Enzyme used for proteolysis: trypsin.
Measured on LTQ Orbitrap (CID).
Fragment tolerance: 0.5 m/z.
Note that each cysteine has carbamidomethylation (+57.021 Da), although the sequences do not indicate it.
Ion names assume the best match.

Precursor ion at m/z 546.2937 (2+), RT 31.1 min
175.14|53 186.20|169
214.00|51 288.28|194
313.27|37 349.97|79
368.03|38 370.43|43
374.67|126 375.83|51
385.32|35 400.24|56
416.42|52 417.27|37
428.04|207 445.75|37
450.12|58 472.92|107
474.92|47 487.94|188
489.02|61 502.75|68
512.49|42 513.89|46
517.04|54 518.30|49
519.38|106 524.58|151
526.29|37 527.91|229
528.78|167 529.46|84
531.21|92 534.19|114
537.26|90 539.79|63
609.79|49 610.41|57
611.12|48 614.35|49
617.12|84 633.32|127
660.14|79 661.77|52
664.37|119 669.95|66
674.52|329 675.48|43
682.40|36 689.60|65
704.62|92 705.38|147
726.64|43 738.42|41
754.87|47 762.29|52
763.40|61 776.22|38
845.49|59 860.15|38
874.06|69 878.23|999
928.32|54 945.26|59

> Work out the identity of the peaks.
214.00 (b2) | 428.04 (b4) | 534.19 (y5-NH3) | 537.26 (p-H2O++) | 664.37 (y6) | 763.40 (y7) | 878.23 (y8) | 928.32 (b9-NH3) | 945.26 (b9)

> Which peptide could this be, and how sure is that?
- NVDVIEGFAK	99%

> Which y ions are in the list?
y6, y7 and y8.

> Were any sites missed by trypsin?
Zero missed sites.

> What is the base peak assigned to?
m/z 878.23 corresponds to y8, i.e. the last 8 residues (DVIEGFAK), charge 1+.